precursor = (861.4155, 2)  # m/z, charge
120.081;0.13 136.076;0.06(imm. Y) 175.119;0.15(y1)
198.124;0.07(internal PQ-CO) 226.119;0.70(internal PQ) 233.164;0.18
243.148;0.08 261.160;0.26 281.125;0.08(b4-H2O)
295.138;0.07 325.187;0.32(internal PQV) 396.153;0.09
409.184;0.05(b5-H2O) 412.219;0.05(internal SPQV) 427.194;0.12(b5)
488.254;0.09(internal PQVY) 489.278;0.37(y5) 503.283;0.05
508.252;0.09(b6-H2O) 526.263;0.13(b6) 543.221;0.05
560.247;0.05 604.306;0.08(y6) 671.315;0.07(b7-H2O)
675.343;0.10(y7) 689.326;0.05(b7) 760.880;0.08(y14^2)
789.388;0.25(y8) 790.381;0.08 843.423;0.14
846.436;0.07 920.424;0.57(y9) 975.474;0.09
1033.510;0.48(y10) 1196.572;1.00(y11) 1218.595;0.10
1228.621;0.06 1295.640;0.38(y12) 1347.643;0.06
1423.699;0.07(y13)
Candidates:
#1 GGSPQVYIMNADGTGVR: 99%
Modified residues: none
Chemical formula: C72H116N22O25S
Calculated monoisotopic mass: 1720.8203 Da
Precursor mass error: -2.2 ppm
Explained intensity: 78%
From protein: Tol-Pal system protein TolB (tolB, Q1D0D0)
Location: 305-321
Protein's organism: Myxococcus xanthus
Precursor neutral mass: 1720.816 Da

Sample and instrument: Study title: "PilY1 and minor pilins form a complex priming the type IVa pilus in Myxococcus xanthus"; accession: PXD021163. The sample was prepared from Myxococcus xanthus DK 1622. Sample conditions: strain: DK1622 derivative. The enzyme used for digestion was trypsin. What were the spectra measured on? Q Exactive.